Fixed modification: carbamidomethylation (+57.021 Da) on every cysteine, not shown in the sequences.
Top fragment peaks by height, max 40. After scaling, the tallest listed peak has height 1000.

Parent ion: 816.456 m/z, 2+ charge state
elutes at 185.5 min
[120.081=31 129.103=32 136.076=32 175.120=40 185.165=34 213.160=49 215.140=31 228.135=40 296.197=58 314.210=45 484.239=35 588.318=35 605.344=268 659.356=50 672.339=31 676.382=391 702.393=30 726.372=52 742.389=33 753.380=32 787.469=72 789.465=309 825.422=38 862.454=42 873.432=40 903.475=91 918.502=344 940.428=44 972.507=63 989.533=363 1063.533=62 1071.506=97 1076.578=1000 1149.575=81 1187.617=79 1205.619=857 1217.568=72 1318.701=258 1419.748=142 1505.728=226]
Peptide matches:
* LVTLESAELAPSFVR - 0.99
Intensity explained: 79%
Bonds covered: 10 of 14
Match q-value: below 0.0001
Protein match: Transcription factor s-ii (Tfiis), central domain-containing protein (BN1205_065540, B9Q7K4)
Residues: 889-903
Species: Toxoplasma gondii
Residues whose order the peaks leave open: L1-V2, P11-V14
Peak annotations: immonium F 120.081, y1 175.120, a2 185.165, b2 213.160, internal TL 215.140, b3-H2O 296.197, b3 314.210, y5-NH3 588.318, y5 605.344, y6-NH3 659.356, y6 676.382, y7 789.465, y8 918.502, y9-NH3 972.507, y9 989.533, y10 1076.578, y11-H2O 1187.617, y11 1205.619, y12 1318.701, y13 1419.748

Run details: The study's record names Homo sapiens and Toxoplasma gondii RH. Recorded for this sample: strain: RH AP2XII-1 mAID / AP2XI-2 mAID; material: infected human foreskin fibroblast cells; genotype: AP2XII-1 and AP2XI-2 conditional double knockdown (auxin-inducible degron); treatment: indole-3-acetic acid (AP2 depletion); time: 48 h; medium: DMEM with 10% fetal bovine serum. Protease for the digest: trypsin. Instrument used: Q Exactive HF.